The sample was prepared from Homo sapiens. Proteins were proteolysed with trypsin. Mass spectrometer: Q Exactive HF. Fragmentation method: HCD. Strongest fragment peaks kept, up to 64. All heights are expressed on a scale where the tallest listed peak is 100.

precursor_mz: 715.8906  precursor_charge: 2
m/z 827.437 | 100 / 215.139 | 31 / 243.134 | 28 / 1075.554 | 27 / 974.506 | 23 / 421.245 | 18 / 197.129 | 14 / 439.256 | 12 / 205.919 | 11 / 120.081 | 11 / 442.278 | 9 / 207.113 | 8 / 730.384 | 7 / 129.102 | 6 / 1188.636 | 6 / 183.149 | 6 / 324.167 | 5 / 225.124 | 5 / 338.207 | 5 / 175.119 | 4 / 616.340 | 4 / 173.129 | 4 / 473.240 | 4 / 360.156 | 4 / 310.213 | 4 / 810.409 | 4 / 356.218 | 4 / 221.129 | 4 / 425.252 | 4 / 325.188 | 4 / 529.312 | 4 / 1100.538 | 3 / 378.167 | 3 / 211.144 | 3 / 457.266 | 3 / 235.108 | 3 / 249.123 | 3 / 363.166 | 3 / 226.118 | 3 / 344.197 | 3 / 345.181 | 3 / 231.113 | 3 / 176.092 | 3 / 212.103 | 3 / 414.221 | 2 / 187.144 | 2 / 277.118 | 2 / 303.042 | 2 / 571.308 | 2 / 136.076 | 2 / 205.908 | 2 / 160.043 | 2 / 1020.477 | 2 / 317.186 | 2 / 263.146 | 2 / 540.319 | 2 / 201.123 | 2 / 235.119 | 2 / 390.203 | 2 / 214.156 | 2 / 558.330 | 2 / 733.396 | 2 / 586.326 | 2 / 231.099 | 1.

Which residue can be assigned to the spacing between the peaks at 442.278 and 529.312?
The two peaks differ by 87.034; this matches serine (S), residue mass 87.032.

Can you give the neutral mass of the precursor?
The expression (m/z − 1.00728) × 2 evaluates to 1429.767 Da.

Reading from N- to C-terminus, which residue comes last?
Residue: arginine (R).

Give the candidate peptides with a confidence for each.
{"ELLTFPNSSPGLR": "99%"}

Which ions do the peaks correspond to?
y8	827.437
a2	215.139
b2	243.134
y10	1075.554
y9	974.506
b4-H2O	439.256
Imm-F	120.081
y4	442.278
y7	730.384
y11	1188.636
b2-H2O	225.124
b3-H2O	338.207
y1	175.119
y6	616.340
y8-NH3	810.409
b3	356.218
int. TF-CO	221.129
y4-NH3	425.252
y5	529.312
b4	457.266
int. TF	249.123
int. TF-H2O	231.113
int. PN	212.103
y8^2+	414.221
b5-H2O	586.326

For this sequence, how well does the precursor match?
That is an error of +7.1 ppm, since the calculated m/z is 715.8855.

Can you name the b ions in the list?
b2, b3 and b4.